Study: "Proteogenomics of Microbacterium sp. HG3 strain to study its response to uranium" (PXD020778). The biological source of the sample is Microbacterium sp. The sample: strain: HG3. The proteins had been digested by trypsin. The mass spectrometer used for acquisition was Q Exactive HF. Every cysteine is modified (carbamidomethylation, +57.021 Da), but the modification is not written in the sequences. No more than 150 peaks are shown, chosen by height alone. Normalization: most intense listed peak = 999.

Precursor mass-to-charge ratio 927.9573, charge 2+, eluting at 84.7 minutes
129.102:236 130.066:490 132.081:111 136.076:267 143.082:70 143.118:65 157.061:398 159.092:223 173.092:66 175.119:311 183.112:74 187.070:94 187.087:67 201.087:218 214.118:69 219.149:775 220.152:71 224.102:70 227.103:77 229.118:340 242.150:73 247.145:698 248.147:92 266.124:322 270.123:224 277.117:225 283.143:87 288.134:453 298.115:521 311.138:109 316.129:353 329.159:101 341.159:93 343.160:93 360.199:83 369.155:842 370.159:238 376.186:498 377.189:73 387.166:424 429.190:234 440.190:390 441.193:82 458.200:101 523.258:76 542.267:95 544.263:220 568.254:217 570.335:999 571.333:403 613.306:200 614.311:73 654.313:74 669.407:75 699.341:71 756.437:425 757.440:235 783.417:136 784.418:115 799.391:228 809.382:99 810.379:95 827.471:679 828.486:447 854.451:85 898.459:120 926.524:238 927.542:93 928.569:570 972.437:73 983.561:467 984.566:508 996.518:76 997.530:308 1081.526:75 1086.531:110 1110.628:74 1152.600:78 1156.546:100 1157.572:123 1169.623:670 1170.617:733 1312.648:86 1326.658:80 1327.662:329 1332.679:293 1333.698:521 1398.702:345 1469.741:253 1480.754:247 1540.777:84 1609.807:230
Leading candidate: EWAAAGLALYHQPEAEV (prob. 99%)
PTMs: none; Formula: C85H123N21O26; Monoisotopic mass: 1853.8948 Da; Backbone bonds with an ion: 8 of 16
Peak assignments: Imm-Y 136.076, Imm-W 159.092, int(AAA) 214.118, y2-18 229.118, int(AGL) 242.150, a2 288.134, b2-18 298.115, b2 316.129, int(WAA) 329.159, b3-18 369.155, b3-18 isotope 370.159, b3 387.166, y4-18 429.190, b4-18 440.190, b4-18 isotope 441.193, b4 458.200, int(LYHQ) 542.267, y5 544.263, b6-18 568.254, y6-18 654.313, b7 699.341, y7 809.382, y7 isotope 810.379, y8 972.437, y10 1156.546, y12 1326.658
Likely co-fragmented peptide: FVEFYGEGVASVPLANR (2+), giving y1 175.119, b2 247.145, y3 360.199, b3 376.186, y5 570.335, y7 756.437, y8 827.471, y10 983.561, y12 1169.623, y13 1332.679